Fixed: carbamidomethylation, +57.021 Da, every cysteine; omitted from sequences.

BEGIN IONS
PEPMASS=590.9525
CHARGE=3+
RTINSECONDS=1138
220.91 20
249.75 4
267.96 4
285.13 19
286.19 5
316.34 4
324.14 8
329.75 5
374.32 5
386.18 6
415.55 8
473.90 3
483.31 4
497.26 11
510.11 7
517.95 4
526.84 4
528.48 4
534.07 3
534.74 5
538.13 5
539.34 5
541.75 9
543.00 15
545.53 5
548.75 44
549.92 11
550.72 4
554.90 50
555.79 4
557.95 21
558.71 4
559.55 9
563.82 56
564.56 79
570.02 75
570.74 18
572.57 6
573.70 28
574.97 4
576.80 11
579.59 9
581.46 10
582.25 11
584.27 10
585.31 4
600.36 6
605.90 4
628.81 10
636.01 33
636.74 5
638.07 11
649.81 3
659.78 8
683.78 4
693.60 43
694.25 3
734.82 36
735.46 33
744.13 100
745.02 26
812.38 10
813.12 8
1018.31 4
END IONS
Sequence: M[+15.9949]HTDATRETQSPGAPR (99%)
Monoisotopic mass: 1769.8115 Da; Measured neutral mass: 1769.836 Da; Residues the ladder does not order: M1-H2, T6-Q10, P12-R16
Ions assigned: y5 497.26; y6 584.27; y11^2+ 600.36; y12^2+ 636.01; y13^2+ 693.60; y14^2+ 744.13; b2 285.13; b3 386.18; b11^2+ 638.07; y7-18 694.25; b11-18^2+ 628.81; y15^2+ or b7-17 812.38; y6 M+1 585.31

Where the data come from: Conditions of this sample: organism: Azotobacter chroococcum; strain: NCIMB 8003; material: cells. Proteins were cut into peptides with trypsin. Instrument used: Orbitrap Fusion. Fragmentation used: CID. Fragment masses are of low resolution, good to about 0.5 m/z.